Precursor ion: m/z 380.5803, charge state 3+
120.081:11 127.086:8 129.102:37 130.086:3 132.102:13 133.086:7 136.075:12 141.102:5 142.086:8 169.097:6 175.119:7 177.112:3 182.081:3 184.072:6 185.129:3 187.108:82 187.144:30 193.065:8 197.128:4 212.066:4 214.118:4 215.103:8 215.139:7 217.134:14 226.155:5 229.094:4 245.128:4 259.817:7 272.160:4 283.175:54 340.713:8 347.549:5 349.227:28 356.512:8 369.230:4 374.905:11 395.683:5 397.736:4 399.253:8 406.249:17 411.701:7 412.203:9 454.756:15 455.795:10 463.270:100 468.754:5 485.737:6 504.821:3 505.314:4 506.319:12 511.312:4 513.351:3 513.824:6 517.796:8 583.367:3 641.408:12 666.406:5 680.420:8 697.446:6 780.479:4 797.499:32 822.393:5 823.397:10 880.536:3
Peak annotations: 132.10 (y1 +L), 513.35 (y4 +RPK), 641.41 (y5 +Q), 797.50 (y7 +GV), 399.25 (y7^2), 455.80 (y8^2 +L), 506.32 (y9^2 +T), 880.54 (b8), 504.82 (b9^2 +K), 780.48 (y7-NH3), 374.91 (precursor-NH3^3)
Putative IDs:
* KTLGVQRPKL - probable, 90%
PTMs: none
Elemental formula: C51H94N16O13
Mass error: +0.4 ppm
Bonds covered: 7 of 9
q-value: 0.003
From protein: Myb-binding protein 1A (MYBBP1A, Q9BQG0)
Protein positions: 1140-1149
Species: Homo sapiens

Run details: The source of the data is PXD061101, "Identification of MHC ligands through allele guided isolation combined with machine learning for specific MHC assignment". Sample from Homo sapiens. The peptides were measured without protease digestion. Instrument and fragmentation method: Q Exactive, HCD.